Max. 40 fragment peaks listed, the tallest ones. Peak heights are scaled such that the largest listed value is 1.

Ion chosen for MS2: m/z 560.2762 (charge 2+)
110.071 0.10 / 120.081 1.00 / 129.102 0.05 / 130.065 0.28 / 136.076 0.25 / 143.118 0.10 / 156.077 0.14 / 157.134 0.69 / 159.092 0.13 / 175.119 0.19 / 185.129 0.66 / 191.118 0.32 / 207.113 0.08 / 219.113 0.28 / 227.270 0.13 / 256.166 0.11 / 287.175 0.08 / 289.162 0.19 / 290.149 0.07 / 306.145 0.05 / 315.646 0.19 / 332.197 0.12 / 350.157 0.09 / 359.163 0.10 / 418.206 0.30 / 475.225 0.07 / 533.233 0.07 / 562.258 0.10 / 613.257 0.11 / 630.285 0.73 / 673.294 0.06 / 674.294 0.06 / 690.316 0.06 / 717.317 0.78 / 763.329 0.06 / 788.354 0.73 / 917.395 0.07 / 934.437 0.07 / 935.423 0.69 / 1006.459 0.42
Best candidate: IAFASPDENR
Confidence: confident
Modified residues: none | Molecular formula: C48H74N14O17 | Calculated monoisotopic mass: 1118.5356 Da | Precursor mass error: +2.0 ppm | Bond coverage: 9 of 9 | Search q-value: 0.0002 | Peptide ends: one end was not made by the enzyme
Matched peaks: y1 (175.12); y2 (289.16); y3 (418.21); y4 (533.23); y5 (630.29); y5 2+ (315.65); y6 (717.32); y6 2+ (359.16); y7 (788.35); y8 (935.42); y9 (1006.46); b2 (185.13); b3 (332.20); y5-NH3 (613.26); y6-H2O 2+ (350.16); a2 (157.13); int. AF-CO (191.12); int. AF (219.11); int. AFA (290.15); int. FAS (306.15); imm. F (120.08)

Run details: enzyme=trypsin. Fragmentation was carried out by HCD.